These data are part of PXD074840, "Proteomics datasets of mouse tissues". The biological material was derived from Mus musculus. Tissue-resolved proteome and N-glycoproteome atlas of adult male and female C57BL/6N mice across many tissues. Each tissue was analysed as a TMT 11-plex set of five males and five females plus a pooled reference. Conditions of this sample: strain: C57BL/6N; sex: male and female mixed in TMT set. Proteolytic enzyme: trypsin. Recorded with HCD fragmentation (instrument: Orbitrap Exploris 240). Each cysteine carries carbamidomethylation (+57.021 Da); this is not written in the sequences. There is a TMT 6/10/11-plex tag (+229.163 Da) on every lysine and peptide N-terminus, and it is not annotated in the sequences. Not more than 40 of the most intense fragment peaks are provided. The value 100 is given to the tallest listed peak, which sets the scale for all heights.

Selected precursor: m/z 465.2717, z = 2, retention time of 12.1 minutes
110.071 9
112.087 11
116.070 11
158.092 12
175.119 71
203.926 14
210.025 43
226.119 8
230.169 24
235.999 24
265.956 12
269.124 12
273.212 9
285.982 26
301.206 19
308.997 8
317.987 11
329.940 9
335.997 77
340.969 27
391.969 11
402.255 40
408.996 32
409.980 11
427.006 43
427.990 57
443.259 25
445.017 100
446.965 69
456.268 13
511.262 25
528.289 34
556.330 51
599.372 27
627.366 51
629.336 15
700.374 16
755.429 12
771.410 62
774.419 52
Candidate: ATPGAQR (prob. 98%)
Mods: only the fixed ones
Calculated monoisotopic mass: 928.5293 Da
Backbone bonds with an ion: 5 of 6
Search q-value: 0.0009
Observed mass: 928.529 Da
Order taken from the database: P3-G4
Identified fragments:
m/z 112.09: immonium R-NH3
m/z 158.09: y(1)-NH3+
m/z 175.12: y(1)+
m/z 226.12: internal PGA
m/z 230.17: intact tag
m/z 273.21: a(1)+
m/z 301.21: b(1)+
m/z 402.26: b(2)+
m/z 456.27: precursor-H2O++
m/z 511.26: y(5)-NH3+
m/z 528.29: y(5)+
m/z 556.33: b(4)+
m/z 599.37: a(5)+
m/z 627.37: b(5)+
m/z 629.34: y(6)+
m/z 755.43: b(6)+